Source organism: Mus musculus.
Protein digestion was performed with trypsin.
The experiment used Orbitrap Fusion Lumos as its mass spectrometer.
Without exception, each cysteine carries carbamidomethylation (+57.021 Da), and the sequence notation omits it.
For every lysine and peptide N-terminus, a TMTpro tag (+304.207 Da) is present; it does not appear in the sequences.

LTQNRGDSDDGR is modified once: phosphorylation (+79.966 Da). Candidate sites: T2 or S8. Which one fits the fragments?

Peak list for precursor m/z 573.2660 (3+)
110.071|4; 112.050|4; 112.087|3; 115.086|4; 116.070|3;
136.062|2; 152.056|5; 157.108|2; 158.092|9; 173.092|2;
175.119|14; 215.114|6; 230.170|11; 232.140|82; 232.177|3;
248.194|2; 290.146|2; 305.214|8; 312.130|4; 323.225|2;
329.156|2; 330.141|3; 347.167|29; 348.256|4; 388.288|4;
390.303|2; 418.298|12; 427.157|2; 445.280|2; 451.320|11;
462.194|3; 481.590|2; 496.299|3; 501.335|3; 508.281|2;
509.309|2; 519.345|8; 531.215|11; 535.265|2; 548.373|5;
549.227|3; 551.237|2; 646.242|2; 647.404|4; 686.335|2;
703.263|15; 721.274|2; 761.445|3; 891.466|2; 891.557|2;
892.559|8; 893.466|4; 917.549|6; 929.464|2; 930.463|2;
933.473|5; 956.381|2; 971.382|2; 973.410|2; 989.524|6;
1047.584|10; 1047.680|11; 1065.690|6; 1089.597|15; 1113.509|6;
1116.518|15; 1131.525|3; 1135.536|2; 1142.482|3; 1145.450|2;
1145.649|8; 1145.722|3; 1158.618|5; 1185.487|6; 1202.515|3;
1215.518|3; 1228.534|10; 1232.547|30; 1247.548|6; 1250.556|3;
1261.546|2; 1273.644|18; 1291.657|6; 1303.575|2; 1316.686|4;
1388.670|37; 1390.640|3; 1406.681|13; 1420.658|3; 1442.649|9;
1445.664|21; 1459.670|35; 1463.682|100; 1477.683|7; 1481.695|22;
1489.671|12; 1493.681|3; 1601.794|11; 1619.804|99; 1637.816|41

Ion(s) b2 at 519.345, b5 at 917.549 and b7 at 1089.597: match for S8, no match for T2. Result: site S8, LTQNRGDS[Phospho]DDGR.

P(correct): 0.99
Peaks accounted for: 112.087 [R-NH3 immonium] | 157.108 [y1-H2O] | 158.092 [y1-NH3] | 175.119 [y1] | 215.114 [y2-NH3] | 232.140 [y2] | 305.214 [whole tag] | 329.156 [y3-H2O] | 330.141 [y3-NH3] | 347.167 [y3] | 390.303 [a1] | 418.298 [b1] | 462.194 [y4] | 501.335 [b2-H2O] | 519.345 [b2] | 531.215 [y5-H3PO4] | 551.237 [y10-H3PO4 2+] | 646.242 [y6-H3PO4] | 647.404 [b3] | 703.263 [y7-H3PO4] | 761.445 [b4] | 917.549 [b5] | 973.410 [y9-H3PO4] | 1089.597 [b7] | 1158.618 [b8-H3PO4] | 1202.515 [y11-H3PO4] | 1273.644 [b9-H3PO4] | 1388.670 [b10-H3PO4]